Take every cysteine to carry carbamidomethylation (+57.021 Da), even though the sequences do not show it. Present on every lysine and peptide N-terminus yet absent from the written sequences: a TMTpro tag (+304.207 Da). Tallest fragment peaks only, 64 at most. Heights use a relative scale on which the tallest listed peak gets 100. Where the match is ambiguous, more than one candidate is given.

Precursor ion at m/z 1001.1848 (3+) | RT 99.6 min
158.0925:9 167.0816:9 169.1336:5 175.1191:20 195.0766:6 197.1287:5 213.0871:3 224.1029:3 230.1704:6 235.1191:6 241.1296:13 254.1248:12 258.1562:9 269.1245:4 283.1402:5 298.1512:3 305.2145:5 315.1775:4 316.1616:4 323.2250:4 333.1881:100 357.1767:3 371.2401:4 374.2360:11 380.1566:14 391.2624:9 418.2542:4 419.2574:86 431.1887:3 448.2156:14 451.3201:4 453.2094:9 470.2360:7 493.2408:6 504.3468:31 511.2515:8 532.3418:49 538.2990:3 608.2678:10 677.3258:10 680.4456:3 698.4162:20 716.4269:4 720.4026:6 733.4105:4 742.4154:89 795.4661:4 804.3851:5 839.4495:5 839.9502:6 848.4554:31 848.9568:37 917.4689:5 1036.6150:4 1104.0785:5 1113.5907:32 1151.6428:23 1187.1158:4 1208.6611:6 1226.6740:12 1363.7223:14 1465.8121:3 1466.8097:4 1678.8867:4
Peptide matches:
1. NIPS(+79.97)PGQLDPDTRIPVINLEDGTR [confident, 99%]
Mods: phosphorylation on S4
Chemical formula: C120[13C]7H211N34[15N]2O45P
Calculated mass: 3000.5242 Da
Precursor mass error: +2.8 ppm
Explained intensity: 77%
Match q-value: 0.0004
Protein match: Chromodomain-helicase-DNA-binding protein 7 (Chd7, A2AJK6)
Precursor neutral mass: 3000.533 Da
Order taken from the database: P3-D9, P10-D11, T12-R13, P15-V16, N18-E20, G22-T23
Marked peaks: 333.1881 = y(3), 742.4154 = y(13)^2, 419.2574 = b(1), 532.3418 = b(2), 848.9568 = y(15)^2 13C, 1113.5907 = y(10), 504.3468 = a(2), 848.4554 = y(15)^2, 175.1191 = y(1), 698.4162 = b(4)-H3PO4, 448.2156 = y(4), 1226.6740 = y(11), 258.1562 = y(2)-H2O, 391.2624 = a(1), 158.0925 = y(1)-NH3, 511.2515 = internal PGQLD, 470.2360 = internal PDTR, 1208.6611 = b(9)-H3PO4, 839.9502 = y(15)-NH3^2, 917.4689 = y(8), 169.1336 = internal PV-CO, 305.2145 = intact tag, 283.1402 = internal PGQ, 839.4495 = b(13)-H3PO4^2, 197.1287 = internal PV, 804.3851 = y(7), 1678.8867 = y(15)-NH3, 733.4105 = y(13)-H2O^2, 795.4661 = b(5)-H3PO4, 1466.8097 = y(13)-NH3, 315.1775 = y(3)-H2O, 316.1616 = y(3)-NH3, 371.2401 = internal TRI, 213.0871 = internal DP, 431.1887 = y(4)-NH3, 1465.8121 = y(13)-H2O, 357.1767 = internal QLD

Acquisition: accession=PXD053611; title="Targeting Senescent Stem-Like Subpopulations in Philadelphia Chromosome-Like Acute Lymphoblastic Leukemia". Organism of origin: Mus musculus. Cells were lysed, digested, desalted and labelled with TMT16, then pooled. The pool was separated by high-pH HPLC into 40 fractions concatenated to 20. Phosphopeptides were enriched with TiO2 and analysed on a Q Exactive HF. Proteins were subjected to digestion with trypsin. Note that the data were acquired on Q Exactive HF with HCD fragmentation.